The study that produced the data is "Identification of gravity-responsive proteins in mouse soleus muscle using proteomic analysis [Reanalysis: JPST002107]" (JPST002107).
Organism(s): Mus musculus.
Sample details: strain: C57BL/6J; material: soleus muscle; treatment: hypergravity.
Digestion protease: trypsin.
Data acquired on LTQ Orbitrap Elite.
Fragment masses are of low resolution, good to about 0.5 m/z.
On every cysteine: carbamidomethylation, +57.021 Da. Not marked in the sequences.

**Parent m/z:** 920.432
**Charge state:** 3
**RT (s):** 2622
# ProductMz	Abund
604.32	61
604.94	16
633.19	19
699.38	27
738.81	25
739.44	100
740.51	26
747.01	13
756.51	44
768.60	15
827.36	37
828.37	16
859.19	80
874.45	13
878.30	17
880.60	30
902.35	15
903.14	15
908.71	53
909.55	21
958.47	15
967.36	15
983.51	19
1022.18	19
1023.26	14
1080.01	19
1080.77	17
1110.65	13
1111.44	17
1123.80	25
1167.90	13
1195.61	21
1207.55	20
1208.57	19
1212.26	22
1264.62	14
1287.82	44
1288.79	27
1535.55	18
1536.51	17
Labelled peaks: y28+++ (859.19) | y13++ (604.32) | y20++ (908.71) | y8+ (756.51) | y28++ (1287.82) | y9+ (827.36) | y19++ (880.60) | y7+ (699.38) | y24++ (1123.80) | b27-H2O++ (1212.26) | y26++ (1195.61) | y13+ (1207.55) | b11-NH3+ (983.51) | b23-H2O++ (1022.18) | y13+ M+1 (1208.57) | y9+ M+1 (828.37) | b21++ (967.36) | y14+ or b28++ (1264.62) | y16++ (747.01) | y12+ (1110.65)
Likeliest peptide: QGPSGSSGERGPP[Oxidation]GPMGPP[Oxidation]GLAGPPGESGR
Assignment confidence: outside chance
Could also be: none
Precursor neutral mass: 2758.274 Da